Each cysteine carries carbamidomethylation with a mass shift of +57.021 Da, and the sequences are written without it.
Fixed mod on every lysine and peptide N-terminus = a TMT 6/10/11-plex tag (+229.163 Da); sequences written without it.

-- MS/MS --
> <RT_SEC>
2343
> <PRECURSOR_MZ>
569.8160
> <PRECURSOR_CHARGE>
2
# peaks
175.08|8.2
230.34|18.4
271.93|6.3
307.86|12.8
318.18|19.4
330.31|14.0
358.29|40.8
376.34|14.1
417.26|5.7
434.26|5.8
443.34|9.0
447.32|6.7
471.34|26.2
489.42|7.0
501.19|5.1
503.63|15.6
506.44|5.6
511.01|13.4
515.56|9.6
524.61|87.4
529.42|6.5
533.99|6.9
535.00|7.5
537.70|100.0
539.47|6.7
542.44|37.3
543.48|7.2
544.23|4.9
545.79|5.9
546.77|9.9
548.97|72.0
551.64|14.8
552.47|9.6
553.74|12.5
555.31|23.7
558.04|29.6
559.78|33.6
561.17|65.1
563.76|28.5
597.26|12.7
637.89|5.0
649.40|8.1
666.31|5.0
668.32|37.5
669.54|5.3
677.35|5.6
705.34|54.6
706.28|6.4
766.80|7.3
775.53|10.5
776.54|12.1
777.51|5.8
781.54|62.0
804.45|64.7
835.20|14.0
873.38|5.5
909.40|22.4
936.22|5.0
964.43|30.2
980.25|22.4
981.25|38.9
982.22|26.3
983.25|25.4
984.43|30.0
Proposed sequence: QIAYVCR - 0.99
Modifications: only the fixed ones; Calculated monoisotopic mass: 1137.6168 Da; Error: +0.6 ppm; Backbone bonds with an ion: 6 of 6; Order not shown by the fragments: none
Marked peaks: {"175.08": "y1", "318.18": "y2-NH3", "330.31": "a1", "358.29": "b1", "417.26": "y3-NH3", "434.26": "y3", "443.34": "a2", "471.34": "b2", "542.44": "b3", "543.48": "b3 M+1", "561.17": "p-H2O(2+)", "597.26": "y4", "668.32": "y5", "677.35": "a4", "705.34": "b4", "706.28": "b4 M+1", "776.54": "a5", "781.54": "y6", "804.45": "b5", "964.43": "b6"}

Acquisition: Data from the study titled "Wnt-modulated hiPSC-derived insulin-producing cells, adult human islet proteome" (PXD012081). Sample organism: Homo sapiens. Sample conditions: run type: fraction series; material: hiPSC-derived pancreatic endocrine cells and adult pancreatic islets (mixed in TMT pool); extract: basic pH reversed-phase peptide fraction. Digestion protease: trypsin. Mass spectrometer Orbitrap Fusion, fragmentation CID. Fragment tolerance: 0.5 m/z.